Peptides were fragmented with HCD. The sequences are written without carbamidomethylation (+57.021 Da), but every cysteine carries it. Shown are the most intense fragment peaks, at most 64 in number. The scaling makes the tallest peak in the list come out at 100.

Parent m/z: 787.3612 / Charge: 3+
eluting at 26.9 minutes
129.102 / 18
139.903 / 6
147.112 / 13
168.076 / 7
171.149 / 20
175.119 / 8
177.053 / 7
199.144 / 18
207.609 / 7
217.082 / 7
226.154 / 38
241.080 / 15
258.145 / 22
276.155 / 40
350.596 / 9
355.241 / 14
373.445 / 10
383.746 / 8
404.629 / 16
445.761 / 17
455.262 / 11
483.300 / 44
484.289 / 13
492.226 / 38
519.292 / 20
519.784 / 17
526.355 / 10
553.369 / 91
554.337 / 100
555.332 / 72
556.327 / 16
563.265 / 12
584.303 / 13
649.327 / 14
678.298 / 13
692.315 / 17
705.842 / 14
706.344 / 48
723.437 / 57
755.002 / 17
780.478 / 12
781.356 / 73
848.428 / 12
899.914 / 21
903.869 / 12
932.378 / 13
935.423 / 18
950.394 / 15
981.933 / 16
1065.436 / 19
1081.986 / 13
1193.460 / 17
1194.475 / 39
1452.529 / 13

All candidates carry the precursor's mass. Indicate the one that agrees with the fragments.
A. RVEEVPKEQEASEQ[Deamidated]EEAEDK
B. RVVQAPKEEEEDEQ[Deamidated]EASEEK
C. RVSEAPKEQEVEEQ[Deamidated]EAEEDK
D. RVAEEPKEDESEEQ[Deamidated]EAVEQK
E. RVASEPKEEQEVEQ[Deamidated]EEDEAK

B = RVVQAPKEEEEDEQ[Deamidated]EASEEK. Matched ions (b and y): 2 for A, 15 for B, 1 for C, 1 for D and 1 for E.

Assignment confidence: 98%
Annotation: {"b5": 554.337, "p-18^3": 781.356, "b4": 483.300, "y2": 276.155, "y10": 1194.475, "internal PK": 226.154, "y4": 492.226, "y2-18": 258.145, "b9^2": 519.292, "internal VV-28": 171.149, "y9": 1065.436, "y1-18": 129.102, "internal VV": 199.144, "b8-18^2": 445.761, "y6": 692.315, "y8": 950.394, "b3": 355.241, "b12^2": 705.842, "y1": 147.112, "y12": 1452.529, "y8-18": 932.378, "y5": 563.265, "y15^2": 903.869, "internal SE": 217.082}